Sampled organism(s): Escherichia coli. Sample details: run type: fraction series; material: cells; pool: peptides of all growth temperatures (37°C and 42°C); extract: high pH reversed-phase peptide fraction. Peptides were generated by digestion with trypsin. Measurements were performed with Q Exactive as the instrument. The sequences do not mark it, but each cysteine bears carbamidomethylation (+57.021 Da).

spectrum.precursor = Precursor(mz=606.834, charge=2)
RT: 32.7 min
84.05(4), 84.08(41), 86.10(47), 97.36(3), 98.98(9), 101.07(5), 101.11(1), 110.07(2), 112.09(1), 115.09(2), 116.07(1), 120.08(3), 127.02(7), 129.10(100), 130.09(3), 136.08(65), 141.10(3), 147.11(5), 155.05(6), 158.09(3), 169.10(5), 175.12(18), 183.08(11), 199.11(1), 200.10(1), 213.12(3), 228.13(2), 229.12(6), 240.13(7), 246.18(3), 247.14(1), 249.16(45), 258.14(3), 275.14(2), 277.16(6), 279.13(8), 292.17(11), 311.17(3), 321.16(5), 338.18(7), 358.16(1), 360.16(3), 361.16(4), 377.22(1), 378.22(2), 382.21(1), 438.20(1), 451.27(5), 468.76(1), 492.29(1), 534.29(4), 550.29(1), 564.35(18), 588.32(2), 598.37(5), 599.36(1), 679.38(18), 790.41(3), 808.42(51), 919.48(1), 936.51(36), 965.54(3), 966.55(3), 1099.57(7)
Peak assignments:
* 175.12 = y(1)
* 338.18 = y(2)
* 451.27 = y(3)
* 564.35 = y(4)
* 679.38 = y(5)
* 808.42 = y(6)
* 936.51 = y(7)
* 468.76 = y(7)++
* 1099.57 = y(8)
* 550.29 = y(8)++
* 277.16 = b(2)
* 534.29 = b(4)
* 158.09 = y(1)-NH3
* 321.16 = y(2)-NH3
* 790.41 = y(6)-H2O
* 919.48 = y(7)-NH3
* 249.16 = a(2)
* 229.12 = int DL
* 240.13 = int KE-H2O
* 258.14 = int KE
* 292.17 = int YK
* 358.16 = int EDL
* 84.05 = immonium E-H2O
* 84.08 = immonium K-NH3
* 86.10 = immonium L/I
* 101.11 = immonium K
* 112.09 = immonium R-NH3
* 136.08 = immonium Y
Call: LYKEDLIYR - 0.99
Theoretical neutral mass: 1211.6550 Da; Explained intensity: 65%; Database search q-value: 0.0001; Organism: Escherichia coli; Observed mass: 1211.653 Da